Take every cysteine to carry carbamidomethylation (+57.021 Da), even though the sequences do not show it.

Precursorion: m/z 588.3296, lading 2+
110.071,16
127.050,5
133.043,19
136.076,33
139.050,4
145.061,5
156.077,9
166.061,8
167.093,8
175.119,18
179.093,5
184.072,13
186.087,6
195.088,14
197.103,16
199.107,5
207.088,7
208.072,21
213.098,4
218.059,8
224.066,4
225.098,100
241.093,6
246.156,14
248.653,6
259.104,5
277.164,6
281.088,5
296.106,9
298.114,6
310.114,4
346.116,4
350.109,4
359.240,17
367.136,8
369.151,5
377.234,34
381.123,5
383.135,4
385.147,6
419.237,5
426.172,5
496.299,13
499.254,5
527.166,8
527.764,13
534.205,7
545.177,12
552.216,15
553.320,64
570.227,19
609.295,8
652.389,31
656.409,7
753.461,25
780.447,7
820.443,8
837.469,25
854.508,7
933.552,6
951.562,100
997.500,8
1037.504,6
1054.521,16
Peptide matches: {"SHPTPPVTALR": "secure"}
Modified residues: none
Molecular formula: C52H86N16O15
Calculated monoisotopic mass: 1174.6459 Da
Bonds covered: 6 of 10
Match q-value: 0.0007
Residues whose order the peaks leave open: S1-H2, P6-T8, A9-L10
Peak identities:
  175.119 y1 +R
  359.240 y3 +AL
  656.409 y6 +PVT
  753.461 y7 +P
  377.234 y7^2+
  854.508 y8 +T
  951.562 y9 +P
  225.098 b2 +SH
  933.552 y9-H2O
  207.088 b2-H2O
  197.103 a2
  199.107 int. PT
  110.071 immonium H

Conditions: Biological source: Phaffia rhodozyma. Conditions of this sample: strain: CBS 6938; genotype: wild type; material: cells; time: 12 h culture; extract: K-ε-GG ubiquitin remnant peptide enrichment. Digested with trypsin. Instrument = Q Exactive HF-X; fragmentation = HCD.